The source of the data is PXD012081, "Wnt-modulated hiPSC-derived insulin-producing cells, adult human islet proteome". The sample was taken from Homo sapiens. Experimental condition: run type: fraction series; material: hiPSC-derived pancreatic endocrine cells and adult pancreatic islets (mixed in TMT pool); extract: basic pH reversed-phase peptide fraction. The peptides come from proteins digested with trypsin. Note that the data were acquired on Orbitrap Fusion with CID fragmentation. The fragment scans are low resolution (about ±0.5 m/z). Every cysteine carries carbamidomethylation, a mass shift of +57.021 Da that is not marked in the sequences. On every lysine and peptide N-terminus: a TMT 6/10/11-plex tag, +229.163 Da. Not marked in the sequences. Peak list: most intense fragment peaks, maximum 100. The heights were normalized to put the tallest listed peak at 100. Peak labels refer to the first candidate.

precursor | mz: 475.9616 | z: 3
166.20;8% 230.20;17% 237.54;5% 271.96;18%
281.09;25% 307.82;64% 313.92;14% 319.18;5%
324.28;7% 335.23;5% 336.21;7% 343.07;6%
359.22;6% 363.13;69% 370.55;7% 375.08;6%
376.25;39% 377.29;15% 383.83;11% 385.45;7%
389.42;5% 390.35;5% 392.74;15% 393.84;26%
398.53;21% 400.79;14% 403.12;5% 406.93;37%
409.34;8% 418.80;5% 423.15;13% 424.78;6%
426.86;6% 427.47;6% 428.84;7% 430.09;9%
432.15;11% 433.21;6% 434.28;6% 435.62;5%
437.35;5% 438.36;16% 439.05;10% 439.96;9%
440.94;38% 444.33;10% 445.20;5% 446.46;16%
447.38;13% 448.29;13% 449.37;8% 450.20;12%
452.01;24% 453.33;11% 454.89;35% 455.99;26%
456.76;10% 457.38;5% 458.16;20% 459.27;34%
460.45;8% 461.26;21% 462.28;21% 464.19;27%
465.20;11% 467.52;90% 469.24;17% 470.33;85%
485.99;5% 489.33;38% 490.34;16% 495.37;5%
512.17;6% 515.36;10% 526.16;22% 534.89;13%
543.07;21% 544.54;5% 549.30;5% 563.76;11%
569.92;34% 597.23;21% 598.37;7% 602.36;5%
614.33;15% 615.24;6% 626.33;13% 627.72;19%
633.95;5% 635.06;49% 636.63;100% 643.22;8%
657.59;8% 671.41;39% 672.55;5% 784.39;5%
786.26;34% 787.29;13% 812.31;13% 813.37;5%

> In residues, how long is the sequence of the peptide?
7 amino acid residues.

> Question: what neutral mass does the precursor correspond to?
1424.863 Da [(m/z − 1.00728) × 3].

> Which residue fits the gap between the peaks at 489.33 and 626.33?
A gap of 137.00 fits histidine (H), residue mass 137.06.

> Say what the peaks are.
precursor-18^3+ 470.33 | b3^2+ 307.82 | y1 376.25 | y2 489.33 | y4^2+ 406.93 | y5^2+ 464.19 | b5^2+ 469.24 | y2 isotope 490.34 | b3 614.33 | b4^2+ 400.79 | y3 626.33 | b3 isotope 615.24

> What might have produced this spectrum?
IRDWHLK
Match confidence: 95%

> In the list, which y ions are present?
y1, y2, y3, y4 and y5.